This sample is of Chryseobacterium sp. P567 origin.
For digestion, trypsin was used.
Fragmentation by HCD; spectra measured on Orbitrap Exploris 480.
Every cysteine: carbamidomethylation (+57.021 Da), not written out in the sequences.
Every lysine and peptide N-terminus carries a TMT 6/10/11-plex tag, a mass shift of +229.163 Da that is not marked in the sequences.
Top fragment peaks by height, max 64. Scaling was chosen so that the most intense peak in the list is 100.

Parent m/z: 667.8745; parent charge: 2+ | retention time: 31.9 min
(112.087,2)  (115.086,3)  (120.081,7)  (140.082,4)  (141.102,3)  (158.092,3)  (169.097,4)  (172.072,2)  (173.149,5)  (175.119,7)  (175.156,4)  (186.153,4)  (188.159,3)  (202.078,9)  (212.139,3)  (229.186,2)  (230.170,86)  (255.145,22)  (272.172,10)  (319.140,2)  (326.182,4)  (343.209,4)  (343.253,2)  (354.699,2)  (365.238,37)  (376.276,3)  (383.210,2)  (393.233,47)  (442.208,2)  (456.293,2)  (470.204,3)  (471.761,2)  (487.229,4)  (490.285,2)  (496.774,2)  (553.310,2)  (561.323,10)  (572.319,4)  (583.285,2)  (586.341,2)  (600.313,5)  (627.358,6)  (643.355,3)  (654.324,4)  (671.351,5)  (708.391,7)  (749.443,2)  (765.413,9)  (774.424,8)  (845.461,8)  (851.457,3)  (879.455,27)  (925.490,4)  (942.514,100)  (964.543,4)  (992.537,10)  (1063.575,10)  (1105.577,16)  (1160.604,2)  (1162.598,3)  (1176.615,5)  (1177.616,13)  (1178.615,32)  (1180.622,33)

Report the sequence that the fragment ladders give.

For the precursor at m/z 667.8745 in charge state 2+, the neutral mass is 1333.734 Da.

Reading the y ions from the C-terminus, with water plus a proton (19.018) as the start:
y1 175.119: +156.101 = R
y2 272.172: +97.053 = P
y3 343.209: +71.037 = A
y4 456.293: +113.084 = L/I
y6 627.358: +171.065 = perhaps G + N (order unknown)
y7 774.424: +147.066 = F
y8 845.461: +71.037 = A
y9 942.514: +97.053 = P
How far from the last y ion to MH+? 392.23 = Y with the terminal +229.16

b ladder as read from the N-terminus, with a proton (1.007) as the base:
b1 393.233: +392.226 = Y with the terminal +229.16
b2 490.285: +97.052 = P
b3 561.323: +71.038 = A
b4 708.391: +147.068 = F
b5 765.413: +57.022 = G
b6 879.455: +114.042 = N
b7 992.537: +113.082 = L/I
b8 1063.575: +71.038 = A
MH+ minus water minus the last b ion: 253.16 = perhaps P + R (order unknown)

The peptide YPAFGNLAPR is the match, with a theoretical mass of 1333.735 Da. The mass differences alone cannot distinguish L from I.

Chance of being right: 0.99
Peak assignments:
112.087  imm(R-NH3)
120.081  imm(F)
141.102  int PA-CO
158.092  y1-NH3+
169.097  int PA
172.072  int GN
175.119  y1+
230.170  tag ion
255.145  y2-NH3+
272.172  y2+
319.140  int FGN
326.182  y3-NH3+
343.209  y3+
365.238  a1+
393.233  b1+
456.293  y4+
471.761  y9++
487.229  int PAFGN
490.285  b2+
553.310  y5-NH3+
561.323  b3+
600.313  int PAFGNL
627.358  y6+
708.391  b4+
765.413  b5+
774.424  y7+
845.461  y8+
851.457  a6+
879.455  b6+
925.490  y9-NH3+
942.514  y9+
964.543  a7+
992.537  b7+
1063.575  b8+